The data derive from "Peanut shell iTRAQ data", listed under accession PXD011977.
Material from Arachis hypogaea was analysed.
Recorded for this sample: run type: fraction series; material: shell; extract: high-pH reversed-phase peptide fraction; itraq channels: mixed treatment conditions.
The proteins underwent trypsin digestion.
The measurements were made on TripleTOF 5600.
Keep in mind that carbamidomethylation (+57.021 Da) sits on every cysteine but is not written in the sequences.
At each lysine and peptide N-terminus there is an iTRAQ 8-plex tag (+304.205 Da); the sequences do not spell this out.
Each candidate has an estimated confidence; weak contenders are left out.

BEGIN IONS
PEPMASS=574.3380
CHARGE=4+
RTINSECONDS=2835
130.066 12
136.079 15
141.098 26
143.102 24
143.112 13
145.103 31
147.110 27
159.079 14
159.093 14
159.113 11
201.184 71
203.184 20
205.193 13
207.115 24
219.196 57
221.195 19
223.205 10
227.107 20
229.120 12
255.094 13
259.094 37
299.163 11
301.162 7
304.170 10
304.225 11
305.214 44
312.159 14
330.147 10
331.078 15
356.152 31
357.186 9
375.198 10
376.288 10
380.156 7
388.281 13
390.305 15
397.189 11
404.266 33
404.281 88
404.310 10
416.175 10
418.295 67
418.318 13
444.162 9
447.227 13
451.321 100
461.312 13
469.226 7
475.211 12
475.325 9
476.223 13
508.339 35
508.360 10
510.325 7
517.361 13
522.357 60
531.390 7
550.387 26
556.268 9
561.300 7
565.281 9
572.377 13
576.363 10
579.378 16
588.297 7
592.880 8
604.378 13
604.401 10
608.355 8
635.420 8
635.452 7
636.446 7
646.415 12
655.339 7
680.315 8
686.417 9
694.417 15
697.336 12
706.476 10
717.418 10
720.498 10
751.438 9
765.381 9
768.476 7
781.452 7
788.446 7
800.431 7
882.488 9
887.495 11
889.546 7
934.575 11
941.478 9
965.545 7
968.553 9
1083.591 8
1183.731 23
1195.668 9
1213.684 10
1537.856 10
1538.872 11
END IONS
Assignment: VPANNSVNLFVEALAK
Probability: 99%
Mods: only the fixed ones; Molecular formula: C90[13C]14H172N26[15N]2O29; Bonds covered: 10 of 15; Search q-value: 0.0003; Precursor neutral mass: 2293.323 Da; Residues the ladder does not order: P2-A3, N5-S6, V7-L9, V11-E12
What each peak is:
- 451.321: y1
- 522.357: y2
- 635.452: y3
- 706.476: y4
- 934.575: y6
- 404.281: b1
- 572.377: b3
- 686.417: b4
- 887.495: b6
- 1213.684: b9
- 968.553: b7-H2O
- 1083.591: b8-NH3
- 1195.668: b9-H2O
- 376.288: a1
- 447.227: FVEA internal
- 305.214: whole tag